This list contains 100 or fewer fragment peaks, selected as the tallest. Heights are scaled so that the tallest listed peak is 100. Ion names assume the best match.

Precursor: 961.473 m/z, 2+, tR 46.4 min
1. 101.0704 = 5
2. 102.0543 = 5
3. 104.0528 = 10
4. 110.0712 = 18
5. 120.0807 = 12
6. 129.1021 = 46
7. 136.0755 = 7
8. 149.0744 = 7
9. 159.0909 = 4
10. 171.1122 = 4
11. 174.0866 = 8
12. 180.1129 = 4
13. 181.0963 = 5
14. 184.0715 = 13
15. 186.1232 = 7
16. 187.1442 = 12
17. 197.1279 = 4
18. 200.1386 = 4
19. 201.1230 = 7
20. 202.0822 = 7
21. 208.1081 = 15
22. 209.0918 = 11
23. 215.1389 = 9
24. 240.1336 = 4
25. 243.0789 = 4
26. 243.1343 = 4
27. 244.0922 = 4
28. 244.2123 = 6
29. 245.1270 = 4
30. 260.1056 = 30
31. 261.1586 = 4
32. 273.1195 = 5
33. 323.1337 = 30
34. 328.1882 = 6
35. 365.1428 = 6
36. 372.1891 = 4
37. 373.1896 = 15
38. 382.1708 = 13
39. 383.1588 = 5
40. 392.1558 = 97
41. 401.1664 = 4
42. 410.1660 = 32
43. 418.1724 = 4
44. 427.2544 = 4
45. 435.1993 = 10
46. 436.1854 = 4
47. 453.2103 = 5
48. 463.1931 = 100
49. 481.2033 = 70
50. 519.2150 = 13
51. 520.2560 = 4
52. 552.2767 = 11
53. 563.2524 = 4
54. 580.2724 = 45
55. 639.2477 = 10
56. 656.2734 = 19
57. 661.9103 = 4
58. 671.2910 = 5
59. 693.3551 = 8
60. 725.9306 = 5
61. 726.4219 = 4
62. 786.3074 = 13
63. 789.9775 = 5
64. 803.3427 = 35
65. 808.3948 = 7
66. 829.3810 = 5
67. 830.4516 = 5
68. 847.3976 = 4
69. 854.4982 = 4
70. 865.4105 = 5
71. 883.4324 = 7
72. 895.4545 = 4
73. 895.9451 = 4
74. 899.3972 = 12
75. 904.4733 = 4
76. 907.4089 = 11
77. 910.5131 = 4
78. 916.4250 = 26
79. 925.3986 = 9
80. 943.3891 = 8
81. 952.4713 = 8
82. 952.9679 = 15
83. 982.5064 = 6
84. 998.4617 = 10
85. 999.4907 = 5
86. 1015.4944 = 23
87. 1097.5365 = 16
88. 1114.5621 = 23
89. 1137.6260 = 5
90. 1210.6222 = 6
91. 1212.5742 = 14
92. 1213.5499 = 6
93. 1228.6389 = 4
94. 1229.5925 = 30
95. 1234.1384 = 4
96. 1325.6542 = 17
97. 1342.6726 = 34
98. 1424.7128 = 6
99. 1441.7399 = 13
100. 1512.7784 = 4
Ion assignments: 463.19 [b5-18], 392.16 [b4-18], 481.20 [b5], 580.27 [b6], 803.34 [y6], 1342.67 [y11], 410.17 [b4], 1229.59 [y10], 323.13 [b3], 916.43 [y7], 1015.49 [y8], 1114.56 [y9], 656.27 [y5], 110.07 [imm. H], 1325.65 [y11-17], 1097.54 [y9-17], 952.97 [precursor-17^2], 184.07 [internal NS-18], 1441.74 [y12], 382.17 [a4], 519.22 [y4], 899.40 [y7-17], 120.08 [imm. F], 209.09 [b2], 552.28 [a6], 998.46 [y8-17], 639.25 [y5-17], 693.36 [b7], 952.47 [precursor-18^2], 174.09 [internal NS-28], 202.08 [internal NS], 1424.71 [y12-17], 328.19 [internal VLD], 181.10 [a2], 273.12 [internal NSA], 453.21 [a5], 101.07 [imm. Q], 372.19 [internal NSAV], 261.16 [internal IF], 427.25 [internal VLDV], 1512.78 [y13], 171.11 [internal AV]
Plausible peptides:
  [Gln->pyro-Glu]-QPNSAVLDVVIFHRDDN (0.99)
Theoretical neutral mass: 1920.9330 Da | Matched intensity: 66% | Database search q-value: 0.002 | Protein: Allergen Cr-PI (LOC103514781, A0A1S4EI64)

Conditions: Sample from Diaphorina citri. The study develops methods to extract endogenous peptides from the Asian citrus psyllid, the insect vector of the bacteria causing Huanglongbing, and describes its native peptidome with a focus on candidate neuropeptides. Phenol, chloroform/methanol and TCA/acetone extraction methods were compared. Note that the peptides were measured with no protease digestion. Data acquired on Orbitrap Fusion Lumos.